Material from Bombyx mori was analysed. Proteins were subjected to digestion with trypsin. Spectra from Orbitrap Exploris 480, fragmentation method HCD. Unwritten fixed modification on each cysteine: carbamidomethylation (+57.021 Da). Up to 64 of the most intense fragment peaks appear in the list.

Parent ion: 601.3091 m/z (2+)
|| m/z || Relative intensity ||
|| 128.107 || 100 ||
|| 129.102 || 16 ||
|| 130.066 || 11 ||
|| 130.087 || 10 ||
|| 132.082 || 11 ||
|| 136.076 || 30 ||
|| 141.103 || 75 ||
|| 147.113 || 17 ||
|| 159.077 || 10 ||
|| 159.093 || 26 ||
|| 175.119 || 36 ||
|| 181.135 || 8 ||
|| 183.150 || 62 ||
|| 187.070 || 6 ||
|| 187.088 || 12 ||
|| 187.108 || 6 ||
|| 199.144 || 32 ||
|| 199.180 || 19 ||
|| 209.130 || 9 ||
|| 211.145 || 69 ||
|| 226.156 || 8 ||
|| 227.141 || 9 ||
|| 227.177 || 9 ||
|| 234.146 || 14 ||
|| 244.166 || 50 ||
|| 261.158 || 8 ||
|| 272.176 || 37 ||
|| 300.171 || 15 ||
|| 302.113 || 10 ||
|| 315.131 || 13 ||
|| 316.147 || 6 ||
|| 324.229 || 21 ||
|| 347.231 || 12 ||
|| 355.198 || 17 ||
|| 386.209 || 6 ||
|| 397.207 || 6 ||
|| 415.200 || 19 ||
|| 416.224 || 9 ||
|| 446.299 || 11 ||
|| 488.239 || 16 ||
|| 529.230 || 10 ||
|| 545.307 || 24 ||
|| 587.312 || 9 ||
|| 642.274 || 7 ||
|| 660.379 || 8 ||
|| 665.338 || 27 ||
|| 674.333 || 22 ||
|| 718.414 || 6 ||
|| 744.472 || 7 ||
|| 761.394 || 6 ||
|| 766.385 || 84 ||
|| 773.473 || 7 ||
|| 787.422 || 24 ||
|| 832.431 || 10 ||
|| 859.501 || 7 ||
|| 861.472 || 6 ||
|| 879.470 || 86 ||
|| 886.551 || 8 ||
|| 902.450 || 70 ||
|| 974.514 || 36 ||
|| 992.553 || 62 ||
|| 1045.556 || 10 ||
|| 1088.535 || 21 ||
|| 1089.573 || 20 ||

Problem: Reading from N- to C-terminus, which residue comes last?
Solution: Lysine (K).

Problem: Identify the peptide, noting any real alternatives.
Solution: IWDLSVDEPK - almost certain, 99%

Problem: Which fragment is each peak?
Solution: 129.102 (y1-H2O); 130.087 (y1-NH3); 147.113 (y1); 159.093 (W immonium); 226.156 (y2-H2O); 227.141 (y2-NH3); 244.166 (y2); 272.176 (a2); 300.171 (b2); 355.198 (y3-H2O); 415.200 (b3); 488.239 (y4); 587.312 (y5); 674.333 (y6); 787.422 (y7); 902.450 (y8); 1088.535 (y9)
Further peaks fit a co-eluting peptide: LPLLTSQQFR (2+, m/z 601.85): 175.119 (y1); 211.145 (b2); 324.229 (b3); 665.338 (y5); 766.385 (y6); 879.470 (y7); 992.553 (y8)